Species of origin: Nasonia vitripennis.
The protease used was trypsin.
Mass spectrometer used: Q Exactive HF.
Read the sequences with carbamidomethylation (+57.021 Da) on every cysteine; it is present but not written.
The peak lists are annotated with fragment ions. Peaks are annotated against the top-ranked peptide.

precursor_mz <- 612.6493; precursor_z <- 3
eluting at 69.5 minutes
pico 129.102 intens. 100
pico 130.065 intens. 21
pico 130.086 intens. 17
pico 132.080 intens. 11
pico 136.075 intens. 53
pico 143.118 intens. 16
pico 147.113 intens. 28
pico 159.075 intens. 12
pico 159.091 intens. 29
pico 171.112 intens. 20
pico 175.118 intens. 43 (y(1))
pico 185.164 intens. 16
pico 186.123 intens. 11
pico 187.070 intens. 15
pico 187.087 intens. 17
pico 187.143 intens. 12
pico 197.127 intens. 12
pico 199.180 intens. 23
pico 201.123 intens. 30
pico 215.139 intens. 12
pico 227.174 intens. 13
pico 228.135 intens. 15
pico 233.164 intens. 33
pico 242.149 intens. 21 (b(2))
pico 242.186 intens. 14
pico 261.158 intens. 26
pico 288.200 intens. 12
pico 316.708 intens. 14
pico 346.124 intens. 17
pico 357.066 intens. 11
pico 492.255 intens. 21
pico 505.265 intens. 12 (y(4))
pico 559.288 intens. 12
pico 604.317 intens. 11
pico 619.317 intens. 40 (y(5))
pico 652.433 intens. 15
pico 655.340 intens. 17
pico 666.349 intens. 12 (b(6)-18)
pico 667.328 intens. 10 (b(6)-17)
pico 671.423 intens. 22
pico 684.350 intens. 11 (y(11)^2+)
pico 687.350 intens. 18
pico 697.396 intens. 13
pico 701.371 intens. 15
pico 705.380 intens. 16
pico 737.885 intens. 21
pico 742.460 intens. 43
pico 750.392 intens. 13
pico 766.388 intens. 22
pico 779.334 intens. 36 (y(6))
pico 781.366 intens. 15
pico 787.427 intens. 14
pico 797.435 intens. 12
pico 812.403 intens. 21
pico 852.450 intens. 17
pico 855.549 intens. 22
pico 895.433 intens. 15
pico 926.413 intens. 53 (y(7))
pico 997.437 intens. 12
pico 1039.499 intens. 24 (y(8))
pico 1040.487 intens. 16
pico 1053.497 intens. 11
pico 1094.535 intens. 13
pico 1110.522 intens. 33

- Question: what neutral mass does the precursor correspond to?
  1834.926 Da; that is (m/z − 1.00728) times 3.

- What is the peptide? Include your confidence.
  LQINQSIIFCNTTQR
Conf.: 90%

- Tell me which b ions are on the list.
  b2.

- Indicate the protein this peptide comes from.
  RNA helicase (100119050, A0A7M7TBZ7), residues 290 to 304.

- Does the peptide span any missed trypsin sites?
  No missed cleavages.